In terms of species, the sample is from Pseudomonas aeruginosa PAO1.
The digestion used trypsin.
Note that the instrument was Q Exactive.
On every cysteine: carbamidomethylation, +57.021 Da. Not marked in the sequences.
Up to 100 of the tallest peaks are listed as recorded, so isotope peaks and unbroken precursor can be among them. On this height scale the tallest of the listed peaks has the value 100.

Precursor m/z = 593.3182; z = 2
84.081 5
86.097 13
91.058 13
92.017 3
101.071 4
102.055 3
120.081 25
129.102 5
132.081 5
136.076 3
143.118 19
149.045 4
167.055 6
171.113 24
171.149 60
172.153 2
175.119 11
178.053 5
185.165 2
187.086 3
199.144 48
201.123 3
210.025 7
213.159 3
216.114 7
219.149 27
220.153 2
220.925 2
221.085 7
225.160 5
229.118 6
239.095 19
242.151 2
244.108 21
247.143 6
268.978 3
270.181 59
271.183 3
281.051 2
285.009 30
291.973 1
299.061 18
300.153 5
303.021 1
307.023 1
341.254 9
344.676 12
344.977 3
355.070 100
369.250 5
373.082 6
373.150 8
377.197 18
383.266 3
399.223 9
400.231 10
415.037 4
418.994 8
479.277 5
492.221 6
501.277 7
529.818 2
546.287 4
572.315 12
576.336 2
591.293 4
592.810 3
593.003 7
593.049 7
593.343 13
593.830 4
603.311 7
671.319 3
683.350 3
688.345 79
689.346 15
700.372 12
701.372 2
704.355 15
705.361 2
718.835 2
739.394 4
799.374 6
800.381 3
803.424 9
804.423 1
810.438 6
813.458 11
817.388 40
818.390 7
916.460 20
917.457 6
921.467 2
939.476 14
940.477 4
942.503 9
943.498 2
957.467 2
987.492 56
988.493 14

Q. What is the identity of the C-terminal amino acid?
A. That is arginine (R).

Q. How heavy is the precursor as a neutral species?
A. It comes to 1184.622 Da, via (m/z − 1.00728) × 2.

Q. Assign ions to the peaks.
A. 175.119 y1; 377.197 y3; 492.221 y4; 591.293 y5; 688.345 y6; 344.676 y6^2; 817.388 y7; 916.460 y8; 987.492 y9; 199.144 b2; 270.181 b3; 369.250 b4; 671.319 y6-17; 799.374 y7-18; 171.149 a2; 341.254 a4; 143.118 internal VA-28; 171.113 internal VA; 201.123 internal VE-28; 229.118 internal VE; 300.153 internal AVE; 399.223 internal VAVE; 102.055 immonium E; 172.153 a2 13C; 271.183 b3 13C; 689.346 y6 13C; 800.381 y7-18 13C; 818.390 y7 13C; 917.457 y8 13C; 988.493 y9 13C

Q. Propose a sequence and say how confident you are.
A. VVAVEPVDAMR, probability 0.99

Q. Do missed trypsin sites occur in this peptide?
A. None.